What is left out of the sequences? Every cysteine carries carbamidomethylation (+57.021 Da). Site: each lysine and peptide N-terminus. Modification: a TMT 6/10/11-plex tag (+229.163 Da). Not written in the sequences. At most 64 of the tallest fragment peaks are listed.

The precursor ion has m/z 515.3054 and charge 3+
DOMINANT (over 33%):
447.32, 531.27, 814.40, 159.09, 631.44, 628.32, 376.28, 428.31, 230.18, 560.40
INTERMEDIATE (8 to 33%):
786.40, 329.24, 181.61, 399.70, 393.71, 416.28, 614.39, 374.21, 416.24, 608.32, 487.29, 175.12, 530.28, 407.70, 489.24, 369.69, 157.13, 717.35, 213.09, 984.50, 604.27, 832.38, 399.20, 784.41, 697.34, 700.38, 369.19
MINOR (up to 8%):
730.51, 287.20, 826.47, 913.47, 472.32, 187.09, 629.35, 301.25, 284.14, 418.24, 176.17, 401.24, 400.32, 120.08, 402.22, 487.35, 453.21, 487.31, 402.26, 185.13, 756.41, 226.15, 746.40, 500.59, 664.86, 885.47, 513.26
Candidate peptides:
  GEDPWVAIAK [99%]
Modified residues: only the fixed ones | Chemical formula: C66[13C]8H116N14[15N]2O19 | Calculated mass: 1542.8812 Da | Matched intensity: 56% | Protein match: Small ribosomal subunit protein bS1 (rpsA, P0AG69) | Protein's organism: Escherichia coli | Observed mass: 1542.894 Da | Peptide ends: one end was not made by the enzyme | Stretches of unproven order: none
Peak identities: 157.13 [int(AI-CO)], 159.09 [imm(W)], 185.13 [int(AI)], 213.09 [int(DP)], 287.20 [b1], 376.28 [y1], 416.24 [b2], 447.32 [y2], 513.26 [b3-H2O], 531.27 [b3], 560.40 [y3], 628.32 [b4], 629.35 [y9++], 631.44 [y4], 730.51 [y5], 786.40 [a5], 814.40 [b5], 885.47 [a6], 913.47 [b6], 984.50 [b7]

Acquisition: The biological material was derived from Escherichia coli. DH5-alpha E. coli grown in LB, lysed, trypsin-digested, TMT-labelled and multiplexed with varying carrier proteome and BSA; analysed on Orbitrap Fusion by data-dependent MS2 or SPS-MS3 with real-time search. Proteins were proteolysed with trypsin. Spectra from Orbitrap Fusion, fragmentation method HCD.